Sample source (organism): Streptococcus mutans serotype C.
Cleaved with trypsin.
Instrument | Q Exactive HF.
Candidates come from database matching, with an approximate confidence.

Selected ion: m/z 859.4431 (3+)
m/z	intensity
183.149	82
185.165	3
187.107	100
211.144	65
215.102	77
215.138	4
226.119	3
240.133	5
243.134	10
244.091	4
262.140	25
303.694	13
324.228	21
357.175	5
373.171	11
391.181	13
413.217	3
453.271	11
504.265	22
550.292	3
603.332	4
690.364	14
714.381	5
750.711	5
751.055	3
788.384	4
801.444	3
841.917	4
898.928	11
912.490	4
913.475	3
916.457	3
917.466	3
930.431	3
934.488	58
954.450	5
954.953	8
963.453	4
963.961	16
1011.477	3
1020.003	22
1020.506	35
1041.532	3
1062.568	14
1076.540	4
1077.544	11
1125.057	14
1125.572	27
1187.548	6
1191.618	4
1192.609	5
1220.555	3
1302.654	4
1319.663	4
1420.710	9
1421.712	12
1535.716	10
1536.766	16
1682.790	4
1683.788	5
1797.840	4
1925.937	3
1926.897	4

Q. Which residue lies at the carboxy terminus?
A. Lysine (K).

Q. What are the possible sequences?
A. DVLPIIENFDTQEKPFSVLEDK
Est. probability: 99%

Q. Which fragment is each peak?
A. 183.15 = int. LP-CO | 187.11 = a2 | 211.14 = int. LP | 215.10 = b2 | 215.14 = int. IE-CO | 243.13 = int. IE | 244.09 = int. EN | 262.14 = y2 | 324.23 = int. LPI | 357.18 = int. IEN | 373.17 = y3-H2O | 391.18 = y3 | 453.27 = int. PIIE | 504.27 = y4 | 603.33 = y5 | 690.36 = y6 | 714.38 = int. PIIENF | 841.92 = y14++ | 898.93 = y15++ | 917.47 = y8-NH3 | 934.49 = y8 | 954.45 = y16-H2O++ | 954.95 = y16-NH3++ | 963.45 = y16++ | 1011.48 = y17-NH3++ | 1020.00 = y17++ | 1020.51 = y17++ M+1 | 1062.57 = y9 | 1076.54 = y18++ | 1125.06 = y19++ | 1191.62 = y10 | 1302.65 = y11-NH3 | 1319.66 = y11 | 1420.71 = y12 | 1421.71 = y12 M+1 | 1925.94 = y16

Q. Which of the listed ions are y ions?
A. y2, y3, y4, y5, y6, y8, y9, y10, y11, y12, y14, y15, y16, y17, y18 and y19.

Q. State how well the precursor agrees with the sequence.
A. The calculated m/z is 859.4425, so the error is +0.7 ppm.